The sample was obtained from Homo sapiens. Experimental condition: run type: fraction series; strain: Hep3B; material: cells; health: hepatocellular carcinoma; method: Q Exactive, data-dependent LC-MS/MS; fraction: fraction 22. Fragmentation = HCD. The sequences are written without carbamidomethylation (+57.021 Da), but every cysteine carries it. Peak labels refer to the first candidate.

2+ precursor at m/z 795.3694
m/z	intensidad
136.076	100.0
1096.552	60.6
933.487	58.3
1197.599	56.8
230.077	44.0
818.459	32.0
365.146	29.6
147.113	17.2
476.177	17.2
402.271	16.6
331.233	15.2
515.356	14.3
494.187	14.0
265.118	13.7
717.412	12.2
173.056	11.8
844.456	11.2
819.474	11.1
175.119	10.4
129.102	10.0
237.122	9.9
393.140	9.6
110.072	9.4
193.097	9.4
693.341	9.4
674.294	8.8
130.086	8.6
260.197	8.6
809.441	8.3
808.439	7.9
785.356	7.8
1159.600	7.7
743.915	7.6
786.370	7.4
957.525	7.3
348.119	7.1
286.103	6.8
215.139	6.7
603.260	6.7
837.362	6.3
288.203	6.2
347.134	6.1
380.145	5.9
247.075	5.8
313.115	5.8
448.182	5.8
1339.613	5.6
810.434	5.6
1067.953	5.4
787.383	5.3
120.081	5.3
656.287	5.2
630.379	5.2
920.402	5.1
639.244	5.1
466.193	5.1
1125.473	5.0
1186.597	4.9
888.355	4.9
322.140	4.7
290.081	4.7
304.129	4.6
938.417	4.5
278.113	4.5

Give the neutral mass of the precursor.
1588.724 Da; that is (m/z − 1.00728) times 2.

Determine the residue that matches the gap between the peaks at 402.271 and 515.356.
It works out to 113.085, which fits leucine or isoleucine (L/I) (residue mass 113.084).

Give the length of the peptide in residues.
Length: 15 residues.

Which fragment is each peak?
136.076 immonium Y
1096.552 y10
933.487 y9
1197.599 y11
230.077 b3
818.459 y8
365.146 a4
147.113 y1
476.177 b5-H2O
402.271 y4
331.233 y3
515.356 y5
494.187 b5
265.118 internal-YT
717.412 y7
173.056 b2
129.102 y1-H2O
237.122 internal-YT-CO
393.140 b4
130.086 y1-NH3
260.197 y2
786.370 precursor-H2O++
380.145 internal-TYD
630.379 y6
639.244 b6-H2O
466.193 a5
322.140 internal-GYT
304.129 internal-GYT-H2O
278.113 internal-GGY

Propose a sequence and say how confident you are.
DGGYTYDTSDLAAIK
Probability: 99%